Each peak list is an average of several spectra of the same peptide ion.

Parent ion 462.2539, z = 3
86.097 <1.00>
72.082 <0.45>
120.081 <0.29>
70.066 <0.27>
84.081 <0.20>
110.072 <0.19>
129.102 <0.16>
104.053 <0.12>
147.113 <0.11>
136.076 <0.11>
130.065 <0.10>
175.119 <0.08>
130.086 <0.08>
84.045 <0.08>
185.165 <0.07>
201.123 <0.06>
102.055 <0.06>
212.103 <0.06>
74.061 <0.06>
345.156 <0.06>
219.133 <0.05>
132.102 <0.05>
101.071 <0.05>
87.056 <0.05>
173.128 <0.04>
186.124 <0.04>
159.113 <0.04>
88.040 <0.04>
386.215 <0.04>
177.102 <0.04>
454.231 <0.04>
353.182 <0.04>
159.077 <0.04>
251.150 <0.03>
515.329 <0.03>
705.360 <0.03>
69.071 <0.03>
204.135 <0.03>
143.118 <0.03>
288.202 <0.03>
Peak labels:
147.113  y1 +K
74.061  y1 2+
705.360  y6
353.182  y6 2+
212.103  b2 +PN
454.231  b4 +IE
129.102  y1-H2O
130.086  y1-NH3
70.066  imm P
84.045  imm E-H2O
84.081  imm K-NH3
86.097  imm L/I
87.056  imm N
101.071  imm Q
102.055  imm E
120.081  imm F
Candidate peptides:
#1 PNIELLPEGQFK	highly likely, 90%
Modifications: none
Formula: C64H101N15O19
Monoisotopic mass: 1383.7398 Da
From protein: Valine--pyruvate aminotransferase (avtA, P09053)
Order not shown by the fragments: P1-N2, I3-E4, P7-F11

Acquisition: The sample was taken from Escherichia coli. Which fragmentation method? HCD.